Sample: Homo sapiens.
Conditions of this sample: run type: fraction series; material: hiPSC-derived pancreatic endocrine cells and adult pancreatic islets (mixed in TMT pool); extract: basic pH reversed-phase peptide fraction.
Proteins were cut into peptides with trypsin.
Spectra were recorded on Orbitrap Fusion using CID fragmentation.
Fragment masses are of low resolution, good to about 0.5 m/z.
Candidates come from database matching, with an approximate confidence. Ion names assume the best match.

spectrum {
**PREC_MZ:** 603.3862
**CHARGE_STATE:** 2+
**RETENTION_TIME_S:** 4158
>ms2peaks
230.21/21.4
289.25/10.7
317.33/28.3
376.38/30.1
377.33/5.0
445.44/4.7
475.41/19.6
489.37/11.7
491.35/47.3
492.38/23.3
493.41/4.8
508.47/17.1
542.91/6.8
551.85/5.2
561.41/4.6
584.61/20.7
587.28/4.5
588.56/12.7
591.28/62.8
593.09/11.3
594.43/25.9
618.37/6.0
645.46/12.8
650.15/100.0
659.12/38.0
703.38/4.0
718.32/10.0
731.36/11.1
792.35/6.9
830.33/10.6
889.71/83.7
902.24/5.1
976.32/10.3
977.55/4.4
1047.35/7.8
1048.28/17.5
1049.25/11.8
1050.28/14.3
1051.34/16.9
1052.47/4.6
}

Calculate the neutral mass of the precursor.
The neutral mass is 1204.758 Da, from (m/z − 1.00728) × 2.

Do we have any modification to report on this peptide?
Yes, a TMT 6/10/11-plex tag on the N-terminus and a TMT 6/10/11-plex tag on K7.

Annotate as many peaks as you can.
289.25	a1
317.33	b1
376.38	y1
377.33	y1 M+1
445.44	y6^2+
475.41	y2
561.41	b3
588.56	y3
594.43	p-H2O^2+
618.37	b4
645.46	y4
703.38	a5
731.36	b5
830.33	b6
889.71	y6

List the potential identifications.
(tmt)-SPFGIVK(tmt)
Posterior probability: 0.99